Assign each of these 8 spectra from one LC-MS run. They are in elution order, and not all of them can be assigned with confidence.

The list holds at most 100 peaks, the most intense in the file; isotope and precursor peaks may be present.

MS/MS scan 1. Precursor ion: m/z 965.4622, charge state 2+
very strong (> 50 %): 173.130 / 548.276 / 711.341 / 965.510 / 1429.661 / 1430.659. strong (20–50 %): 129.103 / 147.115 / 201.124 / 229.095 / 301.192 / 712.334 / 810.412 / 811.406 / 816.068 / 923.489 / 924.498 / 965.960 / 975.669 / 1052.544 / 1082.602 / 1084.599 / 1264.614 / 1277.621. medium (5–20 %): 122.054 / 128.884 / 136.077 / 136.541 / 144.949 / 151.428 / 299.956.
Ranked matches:
* SLNNADDFELVYSQGEK isolated at M+1, almost certain, 98%
Backbone bonds with an ion: 8 of 16
Annotation:
129.10  y1-H2O
136.08  imm. Y
147.12  y1
173.13  a2
201.12  b2
229.10  NN internal
548.28  y5
711.34  y6
810.41  y7
923.49  y8
924.50  y8 M+1
1052.54  y9
1429.66  y12
1430.66  y12 M+1

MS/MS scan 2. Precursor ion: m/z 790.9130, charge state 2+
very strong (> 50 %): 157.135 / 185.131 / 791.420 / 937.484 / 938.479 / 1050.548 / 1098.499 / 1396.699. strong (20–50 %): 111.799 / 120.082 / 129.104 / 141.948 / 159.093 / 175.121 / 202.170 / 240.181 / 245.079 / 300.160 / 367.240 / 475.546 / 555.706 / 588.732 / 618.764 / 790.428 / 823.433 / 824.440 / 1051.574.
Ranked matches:
* AIDETLNSTFEIAR isolated at M+1, highly likely, 90%
Backbone bonds with an ion: 6 of 13
Annotation:
120.08  imm. F
157.14  a2
175.12  y1
185.13  b2
300.16  b3
823.43  y7
824.44  y7 M+1
937.48  y8
1050.55  y9

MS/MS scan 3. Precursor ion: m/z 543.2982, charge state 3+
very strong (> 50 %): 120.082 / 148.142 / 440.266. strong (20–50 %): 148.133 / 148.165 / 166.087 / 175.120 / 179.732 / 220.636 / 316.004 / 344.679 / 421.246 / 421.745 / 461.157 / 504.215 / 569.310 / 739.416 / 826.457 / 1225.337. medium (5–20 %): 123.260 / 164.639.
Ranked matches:
* QLGQFNLSGIEPAPR isolated at M+1, highly likely, 90%
Backbone bonds with an ion: 5 of 14
Annotation:
120.08  imm. F
175.12  y1
220.64  y4²⁺
440.27  y4
569.31  y5
739.42  y7
826.46  y8

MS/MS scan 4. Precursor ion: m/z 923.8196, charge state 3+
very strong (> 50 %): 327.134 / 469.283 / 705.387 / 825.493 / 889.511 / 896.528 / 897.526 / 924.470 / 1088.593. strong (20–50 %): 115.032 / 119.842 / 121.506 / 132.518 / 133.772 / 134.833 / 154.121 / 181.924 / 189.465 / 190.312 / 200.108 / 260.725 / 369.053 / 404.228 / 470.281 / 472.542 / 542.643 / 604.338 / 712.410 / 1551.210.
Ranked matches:
* KN[Deamidated]NLAAVLAPNDEMAQQAAITSIEQK, about even, 40%
* KNN[Deamidated]LAAVLAPNDEMAQQAAITSIEQK, less likely, 35%
Annotation for the leading candidate:
327.13  PND internal
604.34  y5
705.39  y6
712.41  b7
825.49  b8
889.51  y8
896.53  b9
897.53  b9 M+1

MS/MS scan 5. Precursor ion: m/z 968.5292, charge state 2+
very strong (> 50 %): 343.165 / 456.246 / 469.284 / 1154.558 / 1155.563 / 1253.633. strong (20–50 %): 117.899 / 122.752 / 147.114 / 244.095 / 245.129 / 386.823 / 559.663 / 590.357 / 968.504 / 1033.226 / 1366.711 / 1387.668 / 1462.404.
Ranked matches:
* VDQIILVGSENNVYMIK isolated at M+1, highly likely, 90%
Backbone bonds with an ion: 6 of 16
Annotation:
147.11  y1
244.10  DQ internal
343.17  b3
456.25  b4
1154.56  y10
1155.56  y10 M+1
1253.63  y11
1366.71  y12

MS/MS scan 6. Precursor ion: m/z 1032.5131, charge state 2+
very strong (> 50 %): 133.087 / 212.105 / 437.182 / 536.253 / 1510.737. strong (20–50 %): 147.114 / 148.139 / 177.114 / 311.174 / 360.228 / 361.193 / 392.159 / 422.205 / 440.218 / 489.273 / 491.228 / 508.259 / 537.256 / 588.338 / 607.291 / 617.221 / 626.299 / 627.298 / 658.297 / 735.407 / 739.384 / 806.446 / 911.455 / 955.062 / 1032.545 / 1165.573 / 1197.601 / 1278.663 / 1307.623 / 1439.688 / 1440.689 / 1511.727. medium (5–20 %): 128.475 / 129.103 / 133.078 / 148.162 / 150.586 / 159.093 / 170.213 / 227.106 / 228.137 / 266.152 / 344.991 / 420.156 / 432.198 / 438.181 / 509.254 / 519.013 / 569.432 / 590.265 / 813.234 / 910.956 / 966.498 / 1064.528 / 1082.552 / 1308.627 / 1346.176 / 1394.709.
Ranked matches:
* QNPNVANQDFEAFVENVK isolated at M+1, almost certain, 98%
Backbone bonds with an ion: 11 of 17
Annotation:
129.10  y1-H2O
147.11  y1
311.17  PNV internal
360.23  y3
437.18  b4-NH3
489.27  y4
536.25  b5-NH3
537.26  b5-NH3 M+1
588.34  y5
607.29  b6-NH3
735.41  y6
806.45  y7
910.96  y16²⁺
911.46  y16²⁺ M+1
1064.53  y9-H2O
1082.55  y9
1197.60  y10
1307.62  y11-H2O
1308.63  y11-H2O M+1
1439.69  y12
1440.69  y12 M+1
1510.74  y13

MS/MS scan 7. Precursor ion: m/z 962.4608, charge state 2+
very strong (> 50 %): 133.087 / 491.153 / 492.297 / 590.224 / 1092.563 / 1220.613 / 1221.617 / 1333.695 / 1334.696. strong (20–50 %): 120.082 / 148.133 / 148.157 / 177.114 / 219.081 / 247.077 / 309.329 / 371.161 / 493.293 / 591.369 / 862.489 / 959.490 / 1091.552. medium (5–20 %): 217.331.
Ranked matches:
* DMEDVIENDAEAVGLFR isolated at M+1, almost certain, 99%
Backbone bonds with an ion: 8 of 16
Annotation:
120.08  imm. F
219.08  a2
247.08  b2
491.15  b4
492.30  y4
590.22  b5
591.37  y5
862.49  y8
959.49  y9-H2O
1091.55  y10
1092.56  y10 M+1
1220.61  y11
1221.62  y11 M+1
1333.70  y12
1334.70  y12 M+1

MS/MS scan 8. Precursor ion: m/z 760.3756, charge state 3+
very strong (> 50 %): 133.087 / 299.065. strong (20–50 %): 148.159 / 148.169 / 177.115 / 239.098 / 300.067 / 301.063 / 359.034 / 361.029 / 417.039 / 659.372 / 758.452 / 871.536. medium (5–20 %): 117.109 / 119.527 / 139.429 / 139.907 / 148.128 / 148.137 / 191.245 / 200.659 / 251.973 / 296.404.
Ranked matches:
* VDMLEGEDEM[Oxidation]IELVELEIR isolated at M+1, less likely, 35%
* VDM[Oxidation]LEGEDEMIELVELEIR isolated at M+1, less likely, 25%
Annotation for the leading candidate:
659.37  y5
758.45  y6
871.54  y7

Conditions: Digestion was done with trypsin. The peptide ions were fragmented by HCD; the mass spectrometer was Orbitrap Fusion.